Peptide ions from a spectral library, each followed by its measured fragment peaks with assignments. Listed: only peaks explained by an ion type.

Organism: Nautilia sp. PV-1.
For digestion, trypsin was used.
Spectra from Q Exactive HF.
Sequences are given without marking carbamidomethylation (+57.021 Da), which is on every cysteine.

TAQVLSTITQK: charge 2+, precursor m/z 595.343
101.071	705 "immonium Q"
129.102	290 "y1-H2O"
145.097	754 "a2"
147.112	193 "y1"
173.092	167 "b2"
230.114	246 "TQ internal"
301.150	571 "b3"
376.218	614 "y3"
500.295	363 "y9-H2O^2+"
677.383	945 "y6"
790.469	999 "y7"
889.531	551 "y8"
Confidence in the match: 0.99

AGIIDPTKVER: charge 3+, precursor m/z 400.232
101.071	41 "a2"
129.066	64 "b2"
143.118	401 "GI-CO internal"
171.113	229 "GI internal"
175.119	293 "y1"
199.107	40 "PT internal"
199.180	233 "II-CO internal"
201.123	73 "ID-CO internal"
227.176	38 "II internal"
229.118	140 "ID internal"
242.150	47 "b3"
287.138	132 "y2-NH3"
327.203	42 "PTK internal"
365.216	999 "y6^2+"
403.229	135 "y3"
422.729	317 "y7^2+"
479.270	128 "y8^2+"
531.325	294 "y4"
564.323	77 "y10^2+"
632.370	177 "y5"
729.424	746 "y6"
844.452	343 "y7"
957.533	66 "y8"
Confidence in the match: 0.99

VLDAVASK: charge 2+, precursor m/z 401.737
129.102	293 "y1-H2O"
130.086	87 "y1-NH3"
143.118	37 "AV-CO internal"
147.113	206 "y1"
159.076	74 "AS internal"
171.113	71 "AV internal"
185.165	999 "a2"
187.072	137 "DA internal"
213.159	205 "b2"
216.134	82 "y2-H2O"
229.118	37 "LD internal"
234.144	319 "y2"
242.149	17 "AVA internal"
258.144	37 "VAS internal"
286.139	330 "DAV internal"
287.171	67 "y3-H2O"
300.155	108 "LDA internal"
305.181	449 "y3"
328.186	23 "b3"
357.176	167 "DAVA internal"
371.228	36 "a4"
399.224	29 "b4"
404.249	154 "y4"
475.287	217 "y5"
572.302	31 "y6-H2O"
590.313	999 "y6"
703.396	421 "y7"
Confidence in the match: 0.99

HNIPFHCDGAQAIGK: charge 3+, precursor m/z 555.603
110.071	999 "immonium H"
129.102	336 "y1-H2O"
130.086	86 "y1-NH3"
147.113	81 "y1"
200.102	47 "AQ internal"
204.134	443 "y2"
252.109	280 "b2"
347.182	76 "b3-H2O"
365.192	177 "b3"
528.748	88 "y10^2+"
575.247	180 "b10^2+"
609.313	179 "b5"
639.278	318 "b11^2+"
644.374	65 "y7"
650.807	226 "y12^2+"
674.795	62 "b12^2+"
675.296	65 "b12^2+ 13C"
919.426	89 "y9"
1056.488	64 "y10"
Confidence in the match: 0.99